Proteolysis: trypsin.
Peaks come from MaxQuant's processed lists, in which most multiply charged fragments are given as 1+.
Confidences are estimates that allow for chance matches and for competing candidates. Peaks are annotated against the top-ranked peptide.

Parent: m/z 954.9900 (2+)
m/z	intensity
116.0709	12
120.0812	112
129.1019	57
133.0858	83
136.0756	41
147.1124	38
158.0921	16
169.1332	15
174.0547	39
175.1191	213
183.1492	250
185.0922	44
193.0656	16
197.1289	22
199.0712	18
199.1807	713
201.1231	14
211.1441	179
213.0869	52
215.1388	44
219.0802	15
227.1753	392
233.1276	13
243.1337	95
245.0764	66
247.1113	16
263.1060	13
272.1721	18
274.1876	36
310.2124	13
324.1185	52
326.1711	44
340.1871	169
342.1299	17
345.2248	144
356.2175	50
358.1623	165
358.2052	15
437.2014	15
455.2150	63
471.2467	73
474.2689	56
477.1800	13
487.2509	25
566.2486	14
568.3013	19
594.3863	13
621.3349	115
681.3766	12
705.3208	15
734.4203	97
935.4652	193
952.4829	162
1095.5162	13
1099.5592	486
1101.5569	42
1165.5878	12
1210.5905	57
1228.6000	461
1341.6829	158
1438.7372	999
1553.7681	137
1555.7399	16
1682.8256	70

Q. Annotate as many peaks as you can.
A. 120.0812 immonium F, 158.0921 y1-NH3, 175.1191 y1, 183.1492 internal-PL-CO, 185.0922 internal-DP-CO, 199.1807 a2, 211.1441 internal-PL, 213.0869 internal-DP, 215.1388 internal-LE-CO, 227.1753 b2, 243.1337 internal-LE, 245.0764 internal-ED, 274.1876 y2, 324.1185 internal-EDP-H2O, 326.1711 internal-DPL, 340.1871 internal-PLE, 342.1299 internal-EDP, 345.2248 y3, 356.2175 b3, 358.1623 internal-LED, 455.2150 internal-LEDP, 471.2467 b4, 474.2689 y4, 568.3013 b5, 621.3349 y5, 681.3766 b6, 705.3208 internal-PLEFW(+31.99), 734.4203 y6, 935.4652 y7-NH3, 952.4829 y7, 1099.5592 y8, 1210.5905 y9-H2O, 1228.6000 y9, 1341.6829 y10, 1438.7372 y11, 1553.7681 y12

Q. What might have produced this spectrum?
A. ILEDPLEFW(+31.99)LFEAVR, 90%

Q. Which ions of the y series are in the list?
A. y1, y2, y3, y4, y5, y6, y7, y8, y9, y10, y11 and y12.

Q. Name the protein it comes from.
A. NFX1-type zinc finger-containing protein 1 isoform X1 (LOC118268862, A0A9R0EJV6, Spodoptera frugiperda), residues 738 to 752; number of other genes with the same peptide: 1.